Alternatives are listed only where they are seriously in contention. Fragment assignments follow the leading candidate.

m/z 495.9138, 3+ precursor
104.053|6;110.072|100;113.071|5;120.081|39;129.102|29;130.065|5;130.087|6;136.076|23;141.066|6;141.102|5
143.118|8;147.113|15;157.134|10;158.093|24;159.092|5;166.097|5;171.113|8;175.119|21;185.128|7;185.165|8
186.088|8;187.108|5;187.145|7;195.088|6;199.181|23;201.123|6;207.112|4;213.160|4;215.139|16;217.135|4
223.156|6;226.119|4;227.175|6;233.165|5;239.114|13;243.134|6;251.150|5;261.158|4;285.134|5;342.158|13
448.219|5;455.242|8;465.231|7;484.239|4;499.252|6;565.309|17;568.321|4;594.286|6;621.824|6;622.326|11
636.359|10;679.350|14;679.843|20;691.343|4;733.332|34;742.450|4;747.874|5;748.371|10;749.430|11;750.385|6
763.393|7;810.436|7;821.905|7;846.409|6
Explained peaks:
| m/z | ion |
|---|---|
| 147.113 | y1 |
| 448.219 | y3 |
| 733.332 | y6 |
| 846.409 | y7 |
| 594.286 | y10 2+ |
| 186.088 | b2 |
| 129.102 | y1-H2O |
| 130.087 | y1-NH3 |
| 158.093 | a2 |
| 342.158 | int GFH |
| 455.242 | int LGFH |
| 104.053 | M immonium |
| 110.072 | H immonium |
| 120.081 | F immonium |
| 159.092 | W immonium |
Proposed sequence: NALGFHIPGMWDK
Assignment confidence: firm
Modifications: none
Formula: C69H100N18O17S
Backbone bonds with an ion: 6 of 12
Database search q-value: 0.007
Measured neutral mass: 1484.720 Da

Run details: In terms of species, the sample is from Maribacter sp. MAR_2009_72. Sample details: strain: MAR_2009_72 (DSM 29384); material: cells; medium: HaHa_100V with 0.3 g/L casamino acids; treatment: galactose; dose: 2 g/L; time: harvest at OD600 0.25. The enzyme used for digestion was trypsin. Spectra from Q Exactive HF, fragmentation method HCD.